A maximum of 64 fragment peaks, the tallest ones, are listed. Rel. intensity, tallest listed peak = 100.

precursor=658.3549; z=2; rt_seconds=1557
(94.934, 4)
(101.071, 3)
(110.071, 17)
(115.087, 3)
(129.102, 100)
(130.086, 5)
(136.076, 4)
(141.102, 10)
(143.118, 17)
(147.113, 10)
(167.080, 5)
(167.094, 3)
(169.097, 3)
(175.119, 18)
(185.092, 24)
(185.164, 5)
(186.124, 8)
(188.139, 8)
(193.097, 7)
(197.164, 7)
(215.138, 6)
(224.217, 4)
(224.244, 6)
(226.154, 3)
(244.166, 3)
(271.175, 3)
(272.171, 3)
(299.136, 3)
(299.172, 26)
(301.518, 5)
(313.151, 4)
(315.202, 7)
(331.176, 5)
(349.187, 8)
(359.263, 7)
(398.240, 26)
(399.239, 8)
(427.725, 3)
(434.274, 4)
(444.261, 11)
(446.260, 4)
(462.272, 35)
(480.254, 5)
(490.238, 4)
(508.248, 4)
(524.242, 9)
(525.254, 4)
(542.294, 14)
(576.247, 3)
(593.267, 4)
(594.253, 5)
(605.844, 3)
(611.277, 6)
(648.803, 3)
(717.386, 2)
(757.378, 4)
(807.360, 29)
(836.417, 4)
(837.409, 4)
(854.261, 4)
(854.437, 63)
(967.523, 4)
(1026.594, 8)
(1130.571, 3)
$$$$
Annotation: {"147.113": "y(1)", "244.166": "y(2)", "542.294": "y(5)", "757.378": "y(8)", "854.437": "y(9)", "427.725": "y(9)++", "967.523": "y(10)", "349.187": "b(3)", "462.272": "b(4)", "129.102": "y(1)-H2O", "130.086": "y(1)-NH3", "226.154": "y(2)-H2O", "837.409": "y(9)-NH3", "331.176": "b(3)-H2O", "444.261": "b(4)-H2O", "193.097": "a(2)", "434.274": "a(4)", "299.136": "int PSN", "313.151": "int PGGT", "136.076": "imm(Y)"}
Top hit: GYKIPGGTPSNPK, probability 0.90; GKYIPGGTPSNPK, probability 0.10
The peaks leave doubt about the order of one residue pair.
Formula: C59H94N16O18
Monoisotopic mass: 1314.6932 Da
Mass error: +1.6 ppm
Explained intensity: 46%
Protein match: 3-hydroxyacyl-CoA dehydrogenase NAD-binding domain-containing protein (OGH68_32585, A0ABY6IG40)
Location: 220-232
Measured neutral mass: 1314.695 Da
Order not fixed by the main ion series: G1-K3, G6-T8, P9-N11

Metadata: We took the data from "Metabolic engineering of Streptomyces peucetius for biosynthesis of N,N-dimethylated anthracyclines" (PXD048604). Organism of origin: Streptomyces peucetius subsp. caesius. Cleaved with trypsin. Run on Q Exactive HF, fragmented with HCD.